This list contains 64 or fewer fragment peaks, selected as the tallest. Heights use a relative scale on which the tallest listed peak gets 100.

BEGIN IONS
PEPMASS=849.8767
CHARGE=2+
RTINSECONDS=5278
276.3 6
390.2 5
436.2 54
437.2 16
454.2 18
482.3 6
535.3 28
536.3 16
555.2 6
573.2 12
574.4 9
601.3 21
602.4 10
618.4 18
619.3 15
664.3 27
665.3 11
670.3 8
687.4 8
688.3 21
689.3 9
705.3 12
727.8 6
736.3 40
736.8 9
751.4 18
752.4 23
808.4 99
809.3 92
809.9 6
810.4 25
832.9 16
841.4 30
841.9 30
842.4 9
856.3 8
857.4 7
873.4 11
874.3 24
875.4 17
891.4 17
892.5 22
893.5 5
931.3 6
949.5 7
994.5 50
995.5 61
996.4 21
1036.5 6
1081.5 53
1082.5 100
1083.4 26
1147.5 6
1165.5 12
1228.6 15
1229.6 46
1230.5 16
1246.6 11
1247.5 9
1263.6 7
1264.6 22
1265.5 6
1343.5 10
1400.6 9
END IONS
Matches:
* LDAGNFSWGSEVC(+57.02)TR (very strong, 99%)
Mods: carbamidomethylation on C13
Elemental formula: C72H107N21O25S
Error: -4.7 ppm
Explained intensity: 50%
Bonds covered: 10 of 14
Protein match: 40S ribosomal protein S8 (AB1Y20_020373, A0AB34JWR5)
Organism: Prymnesium parvum
Observed mass: 1697.739 Da
Residues the ladder does not order: L1-D2, A3-N5, T14-R15
Interpreted peaks:
- y2, 276.3
- y3, 436.2
- y3 iso1, 437.2
- b5-17, 454.2
- y4, 535.3
- b6-17, 601.3
- b6-17 iso1, 602.4
- b6, 618.4
- y5, 664.3
- y5 iso1, 665.3
- b7-18, 687.4
- b7-17, 688.3
- b7-17 iso1, 689.3
- b7, 705.3
- y13^2+, 736.3
- y6, 751.4
- y7, 808.4
- prec-17^2+, 841.9
- b8-18, 873.4
- b8-17, 874.3
- b8-17 iso1, 875.4
- b8, 891.4
- b9-17, 931.3
- y8, 994.5
- y9, 1081.5
- b11-17, 1147.5
- y10, 1228.6
- b12-17, 1246.6
- b12-17 iso1, 1247.5
- b12, 1263.6

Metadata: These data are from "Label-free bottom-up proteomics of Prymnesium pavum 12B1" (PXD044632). The material is from Prymnesium parvum. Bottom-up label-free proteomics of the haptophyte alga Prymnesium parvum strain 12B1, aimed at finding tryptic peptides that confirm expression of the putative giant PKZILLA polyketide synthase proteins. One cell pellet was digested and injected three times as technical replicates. Sample conditions: strain: 12B1; material: lyophilized cell pellet; extract: tryptic peptides (urea/SDS lysate). The digest was prepared with trypsin. The spectra come from Orbitrap Fusion, and fragmentation was by CID. Expect fragment mass errors of up to 0.5 m/z.